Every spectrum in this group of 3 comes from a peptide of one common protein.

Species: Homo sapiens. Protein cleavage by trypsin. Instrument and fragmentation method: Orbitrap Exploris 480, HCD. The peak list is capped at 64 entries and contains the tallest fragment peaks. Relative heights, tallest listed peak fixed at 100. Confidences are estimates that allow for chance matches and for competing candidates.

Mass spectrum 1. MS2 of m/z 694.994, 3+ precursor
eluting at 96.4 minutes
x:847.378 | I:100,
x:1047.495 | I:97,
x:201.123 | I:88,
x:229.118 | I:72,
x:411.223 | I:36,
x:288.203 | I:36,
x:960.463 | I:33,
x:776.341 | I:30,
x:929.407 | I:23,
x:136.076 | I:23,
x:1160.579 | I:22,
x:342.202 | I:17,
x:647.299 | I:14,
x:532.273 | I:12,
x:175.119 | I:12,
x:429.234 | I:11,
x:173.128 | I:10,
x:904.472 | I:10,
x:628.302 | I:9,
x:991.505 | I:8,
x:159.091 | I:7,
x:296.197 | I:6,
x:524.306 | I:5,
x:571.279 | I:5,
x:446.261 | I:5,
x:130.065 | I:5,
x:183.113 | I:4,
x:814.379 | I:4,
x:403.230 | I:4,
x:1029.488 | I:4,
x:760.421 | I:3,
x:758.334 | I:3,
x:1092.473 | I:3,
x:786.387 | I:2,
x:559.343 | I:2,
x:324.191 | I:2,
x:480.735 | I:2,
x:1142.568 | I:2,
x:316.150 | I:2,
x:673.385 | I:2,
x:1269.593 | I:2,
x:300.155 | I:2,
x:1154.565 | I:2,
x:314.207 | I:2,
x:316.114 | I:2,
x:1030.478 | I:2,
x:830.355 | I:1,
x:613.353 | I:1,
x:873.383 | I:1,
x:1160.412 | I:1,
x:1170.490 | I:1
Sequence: RMPWGWDYSGSSNLGELK
Probability correct: 99%
Fragment matches:
136.08,immonium Y
159.09,immonium W
429.23,y4-NH3
446.26,y4
559.34,y5
571.28,b4
628.30,b5
673.39,y6
760.42,y7
786.39,a6
814.38,b6
904.47,y9
929.41,b7
991.51,y10
1092.47,b8
1154.57,y11
1269.59,y12

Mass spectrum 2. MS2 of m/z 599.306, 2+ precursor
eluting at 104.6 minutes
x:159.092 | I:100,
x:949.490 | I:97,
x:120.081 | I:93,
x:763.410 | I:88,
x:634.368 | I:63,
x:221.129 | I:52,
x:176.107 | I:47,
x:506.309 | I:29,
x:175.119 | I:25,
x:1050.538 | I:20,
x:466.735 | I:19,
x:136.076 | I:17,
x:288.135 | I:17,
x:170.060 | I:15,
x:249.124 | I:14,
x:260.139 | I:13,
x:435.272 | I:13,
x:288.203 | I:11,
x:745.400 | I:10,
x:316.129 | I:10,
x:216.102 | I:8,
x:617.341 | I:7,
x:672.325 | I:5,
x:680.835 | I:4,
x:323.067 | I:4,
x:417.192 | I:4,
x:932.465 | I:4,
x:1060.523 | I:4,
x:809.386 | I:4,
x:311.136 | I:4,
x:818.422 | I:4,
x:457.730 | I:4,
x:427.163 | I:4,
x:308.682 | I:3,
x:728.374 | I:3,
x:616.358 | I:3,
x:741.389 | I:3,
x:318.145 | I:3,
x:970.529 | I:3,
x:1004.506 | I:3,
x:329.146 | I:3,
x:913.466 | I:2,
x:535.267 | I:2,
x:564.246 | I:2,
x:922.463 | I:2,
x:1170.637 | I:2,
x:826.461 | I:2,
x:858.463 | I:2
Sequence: FTWEQAFLR
Probability correct: 99%
Fragment matches:
120.08,immonium F
159.09,immonium W
175.12,y1
221.13,a2
249.12,b2
260.14,internal TW-CO
288.14,internal TW
288.20,y2
311.14,internal EQA-H2O
316.13,internal WE
329.15,internal EQA
417.19,b3-H2O
435.27,y3
466.74,y7-NH3 2+
506.31,y4
564.25,b4
617.34,y5-NH3
634.37,y5
745.40,y6-H2O
763.41,y6
932.47,y7-NH3
949.49,y7
1050.54,y8

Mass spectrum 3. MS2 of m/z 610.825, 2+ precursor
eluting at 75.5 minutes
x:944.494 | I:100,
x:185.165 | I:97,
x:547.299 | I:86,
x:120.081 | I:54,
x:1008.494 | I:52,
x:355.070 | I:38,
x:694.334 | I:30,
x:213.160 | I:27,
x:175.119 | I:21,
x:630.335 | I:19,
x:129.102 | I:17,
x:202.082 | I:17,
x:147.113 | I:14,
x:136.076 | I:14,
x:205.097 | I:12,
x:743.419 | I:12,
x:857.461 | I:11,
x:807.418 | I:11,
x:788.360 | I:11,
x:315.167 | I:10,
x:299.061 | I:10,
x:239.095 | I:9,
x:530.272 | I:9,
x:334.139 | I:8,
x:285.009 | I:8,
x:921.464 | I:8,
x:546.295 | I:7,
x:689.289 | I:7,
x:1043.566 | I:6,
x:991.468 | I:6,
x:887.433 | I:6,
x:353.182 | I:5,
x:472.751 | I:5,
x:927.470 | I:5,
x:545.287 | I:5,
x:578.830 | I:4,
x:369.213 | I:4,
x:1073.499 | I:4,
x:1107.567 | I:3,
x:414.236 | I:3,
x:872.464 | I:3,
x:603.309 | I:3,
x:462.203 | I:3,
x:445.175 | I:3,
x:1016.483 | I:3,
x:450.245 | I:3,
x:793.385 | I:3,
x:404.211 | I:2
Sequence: LVSNLM(ox)PFQR
Probability correct: 99%
Fragment matches:
120.08,immonium F
175.12,y1
185.17,a2
202.08,internal SN
213.16,b2
315.17,internal SNL
404.21,y6 2+
414.24,b4
450.25,y3
462.20,internal SNLM(ox)
530.27,y4-NH3
547.30,y4
578.83,p-CH4SO 2+
630.34,y5-CH4SO
694.33,y5
743.42,y6-CH4SO
807.42,y6
857.46,y7-CH4SO
921.46,y7
944.49,y8-CH4SO
991.47,y8-NH3
1008.49,y8
1043.57,y9-CH4SO
1107.57,y9

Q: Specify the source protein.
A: SWI/SNF-related matrix-associated actin-dependent regulator of chromatin subfamily A-like protein 1 (SMARCAL1, Q9NZC9).

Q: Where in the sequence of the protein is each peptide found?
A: LVSNLMPFQR (432-441), FTWEQAFLR (491-499), RMPWGWDYSGSSNLGELK (617-634).

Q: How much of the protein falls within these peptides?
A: Sequence coverage: 37/954 residues, 4%.